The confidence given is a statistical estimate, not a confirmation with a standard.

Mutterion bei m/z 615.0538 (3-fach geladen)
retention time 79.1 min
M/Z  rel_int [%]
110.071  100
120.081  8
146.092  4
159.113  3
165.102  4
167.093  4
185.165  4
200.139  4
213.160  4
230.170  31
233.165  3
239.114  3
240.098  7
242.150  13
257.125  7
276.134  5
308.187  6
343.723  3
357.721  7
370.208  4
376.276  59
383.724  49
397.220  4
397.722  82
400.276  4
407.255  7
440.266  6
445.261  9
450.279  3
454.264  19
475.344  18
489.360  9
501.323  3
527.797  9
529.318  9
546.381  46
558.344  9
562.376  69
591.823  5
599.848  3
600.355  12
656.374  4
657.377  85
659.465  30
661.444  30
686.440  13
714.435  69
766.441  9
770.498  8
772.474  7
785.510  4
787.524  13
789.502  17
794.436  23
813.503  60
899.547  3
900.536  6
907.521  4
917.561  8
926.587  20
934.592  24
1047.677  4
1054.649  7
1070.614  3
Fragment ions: 376.276 y1; 475.344 y2; 562.376 y3; 661.444 y4; 789.502 y5; 917.561 y6; 445.261 b2; 558.344 b3; 714.435 b5; 813.503 b6; 926.587 b7; 1054.649 b8; 772.474 y5-NH3; 899.547 y6-H2O; 900.536 y6-NH3; 450.279 y6-H2O^2; 686.440 a5; 785.510 a6; 370.208 internal-LQQ; 230.170 intact tag
ID: (tmt)-SQLGVVLQQVSVK(tmt) - firm, 99%
Modifications: a TMT 6/10/11-plex tag on the N-terminus and a TMT 6/10/11-plex tag on K13; Formula: C77[13C]8H149N19[15N]2O23; Theoretical neutral mass: 1842.1344 Da; Matched intensity: 40%; Cleavages seen: 10 of 12; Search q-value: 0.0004; Taxon: Synechococcus elongatus; Neutral mass: 1842.140 Da; Order not shown by the fragments: S1-Q2, G4-V5
Probable co-eluting peptide: (tmt)-GIEAGHIFQLGLK(tmt) [z=3] - 400.276 b2; 489.360 y2; 529.318 b3; 546.381 y3; 600.355 b4; 657.377 b5; 659.465 y4; 787.524 y5; 794.436 b6; 907.521 b7; 934.592 y6; 1047.677 y7

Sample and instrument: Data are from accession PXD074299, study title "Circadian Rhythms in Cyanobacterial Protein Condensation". Species sampled: Synechococcus elongatus PCC 7942 = FACHB-805. Sample details: strain: PCC 7942; time: dusk; extract: insoluble pellet fraction. The digestion used trypsin. Instrument = Orbitrap Fusion Lumos; fragmentation = HCD.